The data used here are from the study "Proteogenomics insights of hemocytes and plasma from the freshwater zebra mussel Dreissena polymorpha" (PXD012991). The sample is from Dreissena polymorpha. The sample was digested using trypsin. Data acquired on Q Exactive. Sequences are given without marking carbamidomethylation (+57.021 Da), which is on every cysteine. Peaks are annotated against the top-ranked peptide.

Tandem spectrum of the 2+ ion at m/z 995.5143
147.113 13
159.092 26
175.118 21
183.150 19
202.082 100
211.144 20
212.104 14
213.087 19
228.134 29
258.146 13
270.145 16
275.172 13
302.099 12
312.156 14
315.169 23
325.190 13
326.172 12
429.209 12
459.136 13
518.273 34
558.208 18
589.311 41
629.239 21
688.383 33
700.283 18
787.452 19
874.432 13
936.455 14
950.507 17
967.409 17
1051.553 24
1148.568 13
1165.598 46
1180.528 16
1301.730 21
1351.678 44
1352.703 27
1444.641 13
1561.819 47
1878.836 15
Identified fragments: y1 +K 147.113; y2 +Q 275.172; y4 +GW 518.273; y5 +A 589.311; y6 +V 688.383; y7 +V 787.452; y8 +Y 950.507; y9 +T 1051.553; y10 +N 1165.598; y11 +W 1351.678; y13 +PL 1561.819; b2 +SN 202.082; b3 +I 315.169; b4 +N 429.209; y2-NH3 258.146; y10-NH3 1148.568; internal PL-CO 183.150; internal PL 211.144; internal NP 212.104; internal NI 228.134; internal INP 325.190; imm W 159.092
Candidate: SNINPLWNTYVVAGWQK
Confidence: almost certain, 99%
Calculated mass: 1989.0108 Da | Protein: Proteasome subunit beta (DPMN_066479, A0A9D3YU37) | Position in protein: 137-153 | Species: Dreissena polymorpha | Precursor neutral mass: 1989.014 Da | Order not shown by the fragments: S1-N2, P5-L6, G14-W15